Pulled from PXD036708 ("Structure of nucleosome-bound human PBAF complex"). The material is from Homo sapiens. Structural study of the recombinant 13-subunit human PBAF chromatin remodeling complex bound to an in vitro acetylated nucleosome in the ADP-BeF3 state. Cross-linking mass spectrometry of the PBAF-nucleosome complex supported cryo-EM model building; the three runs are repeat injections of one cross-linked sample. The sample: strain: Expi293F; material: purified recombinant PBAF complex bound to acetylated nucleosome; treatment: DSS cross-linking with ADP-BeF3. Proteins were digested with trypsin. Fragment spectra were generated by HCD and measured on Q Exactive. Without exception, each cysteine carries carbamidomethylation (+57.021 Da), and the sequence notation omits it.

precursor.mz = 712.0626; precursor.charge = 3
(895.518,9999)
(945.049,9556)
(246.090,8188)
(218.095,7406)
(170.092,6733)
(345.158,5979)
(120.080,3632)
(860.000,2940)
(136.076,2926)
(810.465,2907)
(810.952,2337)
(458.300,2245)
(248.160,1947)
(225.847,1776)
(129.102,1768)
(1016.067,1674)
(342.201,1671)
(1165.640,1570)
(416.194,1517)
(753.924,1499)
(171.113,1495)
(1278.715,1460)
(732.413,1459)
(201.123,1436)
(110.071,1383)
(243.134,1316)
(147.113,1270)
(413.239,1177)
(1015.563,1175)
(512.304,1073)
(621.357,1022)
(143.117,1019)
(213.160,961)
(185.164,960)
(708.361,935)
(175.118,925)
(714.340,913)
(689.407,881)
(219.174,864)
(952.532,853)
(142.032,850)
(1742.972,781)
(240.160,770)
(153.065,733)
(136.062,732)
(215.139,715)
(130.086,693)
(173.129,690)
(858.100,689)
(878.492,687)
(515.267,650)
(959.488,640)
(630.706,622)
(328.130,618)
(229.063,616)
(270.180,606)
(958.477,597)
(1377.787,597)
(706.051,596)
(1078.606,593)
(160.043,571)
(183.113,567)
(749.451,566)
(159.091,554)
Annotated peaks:
  895.518 y16²⁺
  945.049 y17²⁺
  246.090 b2
  218.095 a2
  345.158 b3
  860.000 y15²⁺
  136.076 imm. Y
  810.465 y14²⁺
  458.300 y4
  248.160 y2
  129.102 y1-H2O
  342.201 int. VLE
  1165.640 y10
  416.194 b4
  753.924 y13²⁺
  171.113 int. VA
  1278.715 y11
  201.123 int. IS
  243.134 int. LE
  147.113 y1
  413.239 int. AVLE
  621.357 y5
  143.117 int. VA-CO
  213.160 int. VL
  185.164 int. VL-CO
  689.407 y12²⁺
  215.139 int. IT
  130.086 y1-NH3
  173.129 int. IS-CO
  878.492 y7
  515.267 b5
  328.130 b3-NH3
  229.063 b2-NH3
  270.180 int. VAV
  1377.787 y12
  706.051 parent-H2O³⁺
  1078.606 y9
  183.113 int. IS-H2O
  749.451 y6
Matches:
1. NMVAVLEVISSLEKYPITK | near certain, 99%
PTMs: none
Formula: C97H164N22O29S
Calculated mass: 2133.1755 Da
Bond coverage: 15 of 18
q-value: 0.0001
Protein: Mediator of RNA polymerase II transcription subunit 26 (MED26, O95402)
Organism: Homo sapiens